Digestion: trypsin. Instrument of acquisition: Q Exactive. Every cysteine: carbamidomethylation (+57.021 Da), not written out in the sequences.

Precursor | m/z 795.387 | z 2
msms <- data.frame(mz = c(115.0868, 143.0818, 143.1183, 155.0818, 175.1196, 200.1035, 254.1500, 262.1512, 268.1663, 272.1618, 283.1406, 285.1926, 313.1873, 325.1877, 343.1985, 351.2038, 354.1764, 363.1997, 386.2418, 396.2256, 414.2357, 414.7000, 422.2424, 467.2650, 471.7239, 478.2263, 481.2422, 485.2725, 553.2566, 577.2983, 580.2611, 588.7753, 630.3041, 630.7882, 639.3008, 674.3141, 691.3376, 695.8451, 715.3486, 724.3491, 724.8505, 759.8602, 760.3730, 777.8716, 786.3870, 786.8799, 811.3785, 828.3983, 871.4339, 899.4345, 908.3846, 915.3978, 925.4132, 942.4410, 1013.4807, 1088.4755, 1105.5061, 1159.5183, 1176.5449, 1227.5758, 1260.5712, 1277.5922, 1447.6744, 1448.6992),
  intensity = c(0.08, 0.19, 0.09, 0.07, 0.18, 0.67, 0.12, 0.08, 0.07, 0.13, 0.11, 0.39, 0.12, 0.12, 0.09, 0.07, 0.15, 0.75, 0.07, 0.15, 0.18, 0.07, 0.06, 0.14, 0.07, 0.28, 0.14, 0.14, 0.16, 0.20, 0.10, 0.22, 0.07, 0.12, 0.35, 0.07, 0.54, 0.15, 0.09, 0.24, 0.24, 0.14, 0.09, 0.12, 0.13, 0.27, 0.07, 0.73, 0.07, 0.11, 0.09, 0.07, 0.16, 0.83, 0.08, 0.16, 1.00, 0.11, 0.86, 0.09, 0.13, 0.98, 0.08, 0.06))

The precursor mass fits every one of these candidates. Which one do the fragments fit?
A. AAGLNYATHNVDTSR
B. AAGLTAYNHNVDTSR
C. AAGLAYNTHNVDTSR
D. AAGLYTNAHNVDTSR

B
The matched b and y ions number 20 for A, 26 for B, 20 for C and 20 for D.

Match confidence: 99%
Labelled peaks: a2+ at 115.0868, b2+ at 143.0818, y1+ at 175.1196, b3+ at 200.1035, int GLT-H2O at 254.1500, y2+ at 262.1512, int GLT at 272.1618, a4+ at 285.1926, b4+ at 313.1873, int AGLT at 343.1985, y3+ at 363.1997, a5+ at 386.2418, b5-H2O+ at 396.2256, b5+ at 414.2357, y7++ at 414.7000, b6-H2O+ at 467.2650, y8++ at 471.7239, y4+ at 478.2263, b6+ at 485.2725, y9++ at 553.2566, y5+ at 577.2983, y10-NH3++ at 580.2611, y10++ at 588.7753, y11-NH3++ at 630.7882, y11++ at 639.3008, y6-NH3+ at 674.3141, y6+ at 691.3376, y12++ at 695.8451, y13-H2O++ at 715.3486, y13++ at 724.3491, y13++ isotope at 724.8505, parent-H2O++ at 786.3870, parent-NH3++ at 786.8799, y7-NH3+ at 811.3785, y7+ at 828.3983, b9+ at 899.4345, y8-NH3+ at 925.4132, y8+ at 942.4410, b10+ at 1013.4807, y9-NH3+ at 1088.4755, y9+ at 1105.5061, y10-NH3+ at 1159.5183, y10+ at 1176.5449, b12+ at 1227.5758, y11-NH3+ at 1260.5712, y11+ at 1277.5922